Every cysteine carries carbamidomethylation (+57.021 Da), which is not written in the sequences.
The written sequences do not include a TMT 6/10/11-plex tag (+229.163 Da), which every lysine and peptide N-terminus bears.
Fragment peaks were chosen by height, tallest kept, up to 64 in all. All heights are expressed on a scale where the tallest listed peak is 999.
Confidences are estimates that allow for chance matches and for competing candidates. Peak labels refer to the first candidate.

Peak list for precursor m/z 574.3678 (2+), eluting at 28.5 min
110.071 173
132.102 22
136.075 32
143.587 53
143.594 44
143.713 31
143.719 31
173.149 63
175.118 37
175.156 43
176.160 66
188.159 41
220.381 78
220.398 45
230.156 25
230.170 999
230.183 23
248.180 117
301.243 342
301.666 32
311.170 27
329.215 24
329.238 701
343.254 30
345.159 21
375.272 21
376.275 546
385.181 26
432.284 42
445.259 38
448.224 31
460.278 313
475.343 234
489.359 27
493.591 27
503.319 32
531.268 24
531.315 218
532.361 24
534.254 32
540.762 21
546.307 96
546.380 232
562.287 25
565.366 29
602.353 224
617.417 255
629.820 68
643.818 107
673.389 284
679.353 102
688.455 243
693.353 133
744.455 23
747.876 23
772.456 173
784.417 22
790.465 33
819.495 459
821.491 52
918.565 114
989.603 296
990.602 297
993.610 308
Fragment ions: 376.275 = y(1); 475.343 = y(2); 546.380 = y(3); 617.417 = y(4); 688.455 = y(5); 819.495 = y(6); 329.238 = b(1); 460.278 = b(2); 531.315 = b(3); 602.353 = b(4); 673.389 = b(5); 772.456 = b(6); 301.243 = a(1); 432.284 = a(2); 503.319 = a(3); 565.366 = p-H2O++; 345.159 = internal MAAA; 230.170 = whole tag
Leading candidate: VMAAAVK, probability 0.99
PTMs: only the fixed ones
Monoisotopic mass: 1146.7200 Da
Precursor mass error: +0.9 ppm
Share of listed intensity explained: 64%
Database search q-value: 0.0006
From protein: Threonine--tRNA ligase (thrS, A0ABX6NJM7)
Organism: Oceanidesulfovibrio marinus
Measured neutral mass: 1146.721 Da
Stretches of unproven order: none

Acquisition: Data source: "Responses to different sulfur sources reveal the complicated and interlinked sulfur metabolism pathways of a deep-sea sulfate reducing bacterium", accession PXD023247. Biological source: Oceanidesulfovibrio marinus. Experimental condition: run type: fraction series; strain: CS1; material: cells. Proteins were proteolysed with trypsin. Instrument and fragmentation method: Q Exactive Plus, HCD.